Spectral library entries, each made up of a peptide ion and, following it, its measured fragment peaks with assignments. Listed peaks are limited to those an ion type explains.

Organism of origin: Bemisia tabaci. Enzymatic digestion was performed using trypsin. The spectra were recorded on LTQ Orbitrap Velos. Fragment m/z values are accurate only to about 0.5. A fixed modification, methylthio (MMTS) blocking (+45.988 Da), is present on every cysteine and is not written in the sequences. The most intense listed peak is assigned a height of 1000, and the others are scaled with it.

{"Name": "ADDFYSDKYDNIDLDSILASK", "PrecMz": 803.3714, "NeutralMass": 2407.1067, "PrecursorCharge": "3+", "productMz": [449.3,612.2,618.4,667.9,715.6,724.5,733.4,734.5,782.1,838.6,846.5,847.4,855.6,895.9,899.1,939.7,943.4,961.4,962.4,980.5,996.0,1043.6,1052.6,1054.4,1074.5,1111.6], "relInt": [47,65,155,142,161,380,422,91,360,105,302,66,81,112,373,96,66,1000,373,408,87,52,122,128,78,140], "ann": ["b4","b5","y6","b11++","b12-H2O++ or y7-H2O","b12++","y7","y7 isotope","b13++","b14++","y8","y8 isotope","y15++","b15++","y16++","b16++","y9-H2O","y9","y9 isotope","y17++","b17++","b18-H2O++","b18++","y18++","y10","y19++"]}
Estimated confidence: 0.99